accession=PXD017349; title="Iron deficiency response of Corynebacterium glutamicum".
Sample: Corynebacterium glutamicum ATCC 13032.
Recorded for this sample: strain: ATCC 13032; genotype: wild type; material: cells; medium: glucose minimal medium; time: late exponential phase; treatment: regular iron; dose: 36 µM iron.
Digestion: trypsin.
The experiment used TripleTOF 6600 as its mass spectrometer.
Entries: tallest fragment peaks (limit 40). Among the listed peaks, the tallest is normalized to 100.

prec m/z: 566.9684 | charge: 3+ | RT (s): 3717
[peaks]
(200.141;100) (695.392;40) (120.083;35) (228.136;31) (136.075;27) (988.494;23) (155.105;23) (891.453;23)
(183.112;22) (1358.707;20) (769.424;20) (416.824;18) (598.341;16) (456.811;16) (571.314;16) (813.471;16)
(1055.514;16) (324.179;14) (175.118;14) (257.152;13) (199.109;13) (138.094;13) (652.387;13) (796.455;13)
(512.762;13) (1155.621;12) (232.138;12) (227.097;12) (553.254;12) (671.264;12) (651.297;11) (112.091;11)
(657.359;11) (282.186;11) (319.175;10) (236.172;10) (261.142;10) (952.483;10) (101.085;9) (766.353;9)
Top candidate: NLLFGPEDTPNRLGR - high, 90%
Modified residues: none
Chemical formula: C74H119N23O23
Intensity explained: 43%
Bonds covered: 5 of 14
Protein: Metal-dependent hydrolases of the beta-lactamase superfamily III (Cgl2508, Q8NMQ7)
Residues: 87-101
Taxon: Corynebacterium glutamicum
Neutral mass: 1697.883 Da
Order taken from the database: N1-L2, F4-D8, T9-L13
Ions assigned:
ion	m/z
a_2	200.141
y_6-NH3	695.392
imm(F)	120.083
b_2	228.136
y_12	1358.707
y_5-NH3	598.341
y_7	813.471
y_1	175.118
int(TP)	199.109
y_7-NH3	796.455
y_2	232.138